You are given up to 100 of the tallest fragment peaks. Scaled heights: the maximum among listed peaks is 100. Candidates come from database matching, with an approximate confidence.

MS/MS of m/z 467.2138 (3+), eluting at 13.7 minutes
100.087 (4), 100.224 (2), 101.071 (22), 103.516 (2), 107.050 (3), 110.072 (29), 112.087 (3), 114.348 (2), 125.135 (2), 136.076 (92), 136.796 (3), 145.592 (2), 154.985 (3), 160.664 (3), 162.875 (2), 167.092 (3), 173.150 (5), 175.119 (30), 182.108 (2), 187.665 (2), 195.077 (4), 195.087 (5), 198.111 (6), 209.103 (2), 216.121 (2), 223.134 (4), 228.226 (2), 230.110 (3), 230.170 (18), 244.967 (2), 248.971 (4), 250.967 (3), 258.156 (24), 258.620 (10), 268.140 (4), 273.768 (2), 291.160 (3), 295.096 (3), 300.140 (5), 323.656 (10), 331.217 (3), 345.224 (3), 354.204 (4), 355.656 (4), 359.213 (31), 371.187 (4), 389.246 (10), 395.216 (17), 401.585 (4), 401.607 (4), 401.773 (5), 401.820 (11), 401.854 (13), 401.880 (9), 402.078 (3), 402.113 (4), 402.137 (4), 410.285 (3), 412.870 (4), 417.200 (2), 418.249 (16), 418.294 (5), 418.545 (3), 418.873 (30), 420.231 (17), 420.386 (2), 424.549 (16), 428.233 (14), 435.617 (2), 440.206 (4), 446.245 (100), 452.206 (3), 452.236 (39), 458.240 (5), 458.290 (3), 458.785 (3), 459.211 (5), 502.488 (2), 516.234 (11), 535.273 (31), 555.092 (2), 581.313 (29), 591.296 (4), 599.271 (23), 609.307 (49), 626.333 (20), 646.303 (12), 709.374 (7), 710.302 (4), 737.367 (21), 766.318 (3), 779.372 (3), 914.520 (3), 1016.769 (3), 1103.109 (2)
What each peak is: 175.12 = y1, 459.21 = y3, 230.11 = y3^2, 516.23 = y4, 258.62 = y4^2, 359.21 = b1, 446.25 = b2, 609.31 = b3, 737.37 = b4, 258.16 = y2-CH4SO, 395.22 = y3-CH4SO, 198.11 = y3-CH4SO^2, 452.24 = y4-CH4SO, 599.27 = y5-CH4SO, 428.23 = b2-H2O, 591.30 = b3-H2O, 331.22 = a1, 418.25 = a2, 581.31 = a3, 709.37 = a4, 167.09 = internal-GH-CO, 195.09 = internal-GH, 101.07 = imm Q, 110.07 = imm H, 112.09 = imm R-NH3, 136.08 = imm Y, 230.17 = whole tag
Ranking:
1. [+229.1629]-ESYQM[+15.9949]GHM[+15.9949]R 99%
Mods: a TMT 6/10/11-plex tag on the N-terminus, oxidation on M5 and oxidation on M8
Chemical formula: C54[13C]4H91N16[15N]O19S2
Monoisotopic mass: 1398.6223 Da
Precursor error: -2.0 ppm
Explained intensity: 63%
Backbone bonds with an ion: 7 of 8
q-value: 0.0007
Protein match: Disintegrin and metalloproteinase domain-containing protein 10 (Adam10, Q10743)
Residues: 740-748
Neutral mass: 1398.620 Da
Order not fixed by the main ion series: H7-M8

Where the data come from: The sample derives from Rattus norvegicus. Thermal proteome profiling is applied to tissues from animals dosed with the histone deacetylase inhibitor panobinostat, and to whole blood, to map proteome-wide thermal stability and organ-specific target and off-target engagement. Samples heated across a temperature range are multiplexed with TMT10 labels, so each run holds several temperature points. Digestion enzyme: trypsin. The mass spectrometer used was Q Exactive, with HCD as the fragmentation method.